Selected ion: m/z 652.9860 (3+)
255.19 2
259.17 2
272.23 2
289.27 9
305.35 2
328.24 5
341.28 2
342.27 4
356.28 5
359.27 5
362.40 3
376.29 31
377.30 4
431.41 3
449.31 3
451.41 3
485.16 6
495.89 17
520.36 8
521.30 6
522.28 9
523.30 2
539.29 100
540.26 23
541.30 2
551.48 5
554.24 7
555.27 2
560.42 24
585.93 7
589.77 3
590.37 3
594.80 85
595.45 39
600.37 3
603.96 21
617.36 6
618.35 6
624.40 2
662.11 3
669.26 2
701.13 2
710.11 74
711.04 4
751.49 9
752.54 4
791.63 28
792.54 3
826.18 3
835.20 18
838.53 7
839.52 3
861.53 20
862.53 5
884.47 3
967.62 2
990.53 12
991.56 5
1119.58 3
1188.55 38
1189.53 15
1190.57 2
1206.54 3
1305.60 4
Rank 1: [iTRAQ8plex]-GSADPEEESVLYSNR
Estimated confidence: 0.99
Molecular formula: C75[13C]7H129N22[15N]O32 | Calculated monoisotopic mass: 1955.9379 Da | Mass error: -0.9 ppm
Explained peaks: y4 (539.29) | b9-H2O^2+ (594.80) | b11^2+ (710.11) | b9-H2O (1188.55) | y3 (376.29) | b12^2+ (791.63) | b8^2+ (560.42) | y4 isotope (540.26) | b9^2+ (603.96) | b6 (861.53) | b13^2+ (835.20) | b7^2+ (495.89) | b9-H2O isotope (1189.53) | b7 (990.53) | y4-NH3 (522.28) | y6 (751.49) | y2 (289.27) | b3 (520.36) | y7 (838.53) | b4-H2O (617.36) | y3-NH3 (359.27) | b6 isotope (862.53) | b7 isotope (991.56) | b10 (1305.60) | y3 isotope (377.30) | y6 isotope (752.54) | b8 (1119.58) | b2 (449.31) | b1 (362.40) | b9 (1206.54) | y11^2+ (662.11) | y7 isotope (839.52) | y2-NH3 (272.23) | y8 (967.62) | y4-NH3 isotope (523.30)

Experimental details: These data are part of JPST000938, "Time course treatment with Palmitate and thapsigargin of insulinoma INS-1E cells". Sample from Rattus rattus. Sample details: material: INS-1E insulinoma cells; strain: INS-1E. The peptides result from digestion with trypsin. Fragment spectra were generated by CID and measured on LTQ Orbitrap Velos. Fragment tolerance: 0.5 m/z.